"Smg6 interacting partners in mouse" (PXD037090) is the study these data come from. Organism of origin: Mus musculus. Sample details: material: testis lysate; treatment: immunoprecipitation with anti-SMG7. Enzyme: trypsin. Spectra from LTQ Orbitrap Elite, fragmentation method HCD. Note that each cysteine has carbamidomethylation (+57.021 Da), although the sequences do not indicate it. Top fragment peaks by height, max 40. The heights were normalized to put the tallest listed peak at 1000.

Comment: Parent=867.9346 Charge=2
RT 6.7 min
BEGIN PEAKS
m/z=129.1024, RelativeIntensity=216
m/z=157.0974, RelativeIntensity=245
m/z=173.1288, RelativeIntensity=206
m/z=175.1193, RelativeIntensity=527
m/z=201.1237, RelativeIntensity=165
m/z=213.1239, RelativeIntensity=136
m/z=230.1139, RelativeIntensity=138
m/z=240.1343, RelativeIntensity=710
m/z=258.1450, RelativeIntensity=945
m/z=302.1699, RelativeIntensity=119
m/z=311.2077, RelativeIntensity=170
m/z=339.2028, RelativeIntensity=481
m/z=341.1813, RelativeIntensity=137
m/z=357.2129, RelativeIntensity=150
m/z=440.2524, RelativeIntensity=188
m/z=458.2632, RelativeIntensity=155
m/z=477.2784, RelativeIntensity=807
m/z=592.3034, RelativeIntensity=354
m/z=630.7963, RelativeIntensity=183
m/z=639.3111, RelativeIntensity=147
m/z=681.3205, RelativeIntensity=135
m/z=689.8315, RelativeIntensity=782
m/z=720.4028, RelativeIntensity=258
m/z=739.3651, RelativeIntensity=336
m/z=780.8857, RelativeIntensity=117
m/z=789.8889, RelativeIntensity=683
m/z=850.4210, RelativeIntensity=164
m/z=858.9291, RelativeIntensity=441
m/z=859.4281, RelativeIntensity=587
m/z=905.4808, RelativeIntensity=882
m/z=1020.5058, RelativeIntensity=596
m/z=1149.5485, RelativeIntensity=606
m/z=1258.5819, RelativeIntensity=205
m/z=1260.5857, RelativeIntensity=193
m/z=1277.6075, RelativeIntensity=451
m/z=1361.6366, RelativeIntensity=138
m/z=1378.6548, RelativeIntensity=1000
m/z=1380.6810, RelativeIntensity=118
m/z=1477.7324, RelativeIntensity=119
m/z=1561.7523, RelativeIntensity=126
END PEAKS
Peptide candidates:
1. GVTVTQEDGQKDSSKR | 0.99
Chemical formula: C69H119N23O29 | Calculated monoisotopic mass: 1733.8544 Da | Precursor error: +0.1 ppm | Intensity explained: 95% | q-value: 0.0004 | Observed mass: 1733.855 Da
Fragment assignments:
y1	175.1193
y4	477.2784
y5	592.3034
y6	720.4028
y8	905.4808
y9	1020.5058
y10	1149.5485
y11	1277.6075
y11(2+)	639.3111
y12	1378.6548
y12(2+)	689.8315
y13	1477.7324
y13(2+)	739.3651
y14(2+)	789.8889
b2	157.0974
b3	258.1450
b4	357.2129
b5	458.2632
b12	1258.5819
b15(2+)	780.8857
y11-NH3	1260.5857
y11-NH3(2+)	630.7963
y12-NH3	1361.6366
y12-NH3(2+)	681.3205
y14-NH3	1561.7523
b3-H2O	240.1343
b4-H2O	339.2028
b5-H2O	440.2524
a2	129.1024
p-H2O(2+)	858.9291
p-NH3(2+)	859.4281
internal-VT-CO	173.1288
internal-VT	201.1237
internal-TQ	230.1139
internal-TVT	302.1699